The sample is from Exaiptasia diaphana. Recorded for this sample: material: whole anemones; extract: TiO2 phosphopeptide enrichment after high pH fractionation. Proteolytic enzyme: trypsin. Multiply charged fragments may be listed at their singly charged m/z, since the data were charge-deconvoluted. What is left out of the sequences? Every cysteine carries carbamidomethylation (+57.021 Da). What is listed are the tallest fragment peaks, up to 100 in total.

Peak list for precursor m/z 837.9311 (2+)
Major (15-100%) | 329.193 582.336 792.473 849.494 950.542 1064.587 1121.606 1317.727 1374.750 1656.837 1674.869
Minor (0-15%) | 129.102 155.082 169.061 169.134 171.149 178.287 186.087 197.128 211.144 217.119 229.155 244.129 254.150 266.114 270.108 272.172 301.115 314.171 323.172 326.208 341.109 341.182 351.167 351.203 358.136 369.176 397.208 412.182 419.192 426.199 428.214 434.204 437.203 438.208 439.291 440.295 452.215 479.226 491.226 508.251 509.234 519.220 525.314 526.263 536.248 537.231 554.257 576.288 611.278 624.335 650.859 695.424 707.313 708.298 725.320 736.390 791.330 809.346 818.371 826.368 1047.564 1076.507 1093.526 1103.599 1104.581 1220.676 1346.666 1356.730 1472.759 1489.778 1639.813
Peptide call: GQDGPVGNTGPIGPVGPR [99%]
PTMs: none | Calculated monoisotopic mass: 1673.8485 Da | Precursor mass error: -0.5 ppm | Bond coverage: 14 of 17 | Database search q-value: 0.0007 | Species: Exaiptasia diaphana | Precursor neutral mass: 1673.848 Da | Residues whose order the peaks leave open: G1-Q2, P14-V15, P17-R18
Peak identities: 155.08 -> internal GP; 169.06 -> b2-17; 169.13 -> internal PV-28; 186.09 -> b2; 197.13 -> internal PV; 211.14 -> internal PI; 254.15 -> internal GPV; 270.11 -> internal DGP; 272.17 -> y2; 301.12 -> b3; 329.19 -> y3; 341.11 -> b4-17; 351.20 -> internal PVGP; 358.14 -> b4; 369.18 -> internal DGPV; 525.31 -> y5; 526.26 -> a6; 536.25 -> b6-18; 537.23 -> b6-17; 554.26 -> b6; 582.34 -> y6; 611.28 -> b7; 650.86 -> y14-17^2; 695.42 -> y7; 707.31 -> b8-18; 708.30 -> b8-17; 725.32 -> b8; 736.39 -> y16-18^2; 792.47 -> y8; 809.35 -> b9-17; 826.37 -> b9; 849.49 -> y9; 950.54 -> y10; 1047.56 -> y11-17; 1064.59 -> y11; 1076.51 -> b12-17; 1093.53 -> b12; 1103.60 -> y12-18; 1104.58 -> y12-17; 1121.61 -> y12; 1220.68 -> y13; 1317.73 -> y14; 1346.67 -> b15; 1356.73 -> y15-18; 1374.75 -> y15; 1472.76 -> y16-17; 1489.78 -> y16